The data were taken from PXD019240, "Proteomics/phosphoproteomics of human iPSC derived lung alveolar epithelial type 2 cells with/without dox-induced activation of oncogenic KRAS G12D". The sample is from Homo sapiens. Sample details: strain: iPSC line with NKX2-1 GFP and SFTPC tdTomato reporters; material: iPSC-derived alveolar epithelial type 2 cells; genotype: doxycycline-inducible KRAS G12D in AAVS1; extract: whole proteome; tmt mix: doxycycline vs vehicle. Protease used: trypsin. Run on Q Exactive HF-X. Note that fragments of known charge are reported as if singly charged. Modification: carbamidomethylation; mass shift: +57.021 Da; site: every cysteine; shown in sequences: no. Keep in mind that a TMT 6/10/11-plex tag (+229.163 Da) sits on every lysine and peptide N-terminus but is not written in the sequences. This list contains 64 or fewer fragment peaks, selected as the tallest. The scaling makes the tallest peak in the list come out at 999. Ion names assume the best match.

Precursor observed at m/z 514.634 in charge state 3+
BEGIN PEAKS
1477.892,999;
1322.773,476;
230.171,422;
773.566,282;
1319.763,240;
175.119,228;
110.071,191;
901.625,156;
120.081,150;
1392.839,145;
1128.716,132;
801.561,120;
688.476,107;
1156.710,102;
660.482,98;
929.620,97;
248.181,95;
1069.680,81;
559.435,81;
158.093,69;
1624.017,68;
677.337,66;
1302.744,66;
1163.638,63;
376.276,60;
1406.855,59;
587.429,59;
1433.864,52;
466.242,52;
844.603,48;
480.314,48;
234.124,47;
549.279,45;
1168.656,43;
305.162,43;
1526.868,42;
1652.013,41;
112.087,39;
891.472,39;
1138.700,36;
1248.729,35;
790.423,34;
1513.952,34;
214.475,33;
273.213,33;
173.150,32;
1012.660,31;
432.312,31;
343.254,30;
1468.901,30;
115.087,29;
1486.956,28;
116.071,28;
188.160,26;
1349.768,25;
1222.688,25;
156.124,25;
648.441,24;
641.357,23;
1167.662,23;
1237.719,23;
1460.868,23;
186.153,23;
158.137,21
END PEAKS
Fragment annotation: 175.12: y1 | 466.24: y4 | 587.43: b1 | 688.48: b2 | 801.56: b3 | 929.62: b4 | 158.09: y1-NH3 | 305.16: y2-NH3 | 549.28: y5-CH4SO | 677.34: y6-CH4SO | 790.42: y7-CH4SO | 891.47: y8-CH4SO | 1012.66: b5-CH4SO | 1069.68: b6-CH4SO | 1156.71: b7-CH4SO | 1349.77: b8-H2O | 559.44: a1 | 660.48: a2 | 773.57: a3 | 901.63: a4 | 112.09: imm R-NH3 | 120.08: imm F | 230.17: intact tag
Top hit: KTIQM[+15.9949]GSFR
Est. probability: 0.99
Formula: C62[13C]8H118N16[15N]2O18S | Calculated mass: 1540.8801 Da | Share of listed intensity explained: 41% | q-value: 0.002 | Source protein: Protein canopy homolog 2 (CNPY2, Q9Y2B0) | Protein positions: 49-57 | Protein's organism: Homo sapiens | Observed mass: 1540.880 Da | Order not shown by the fragments: G6-F8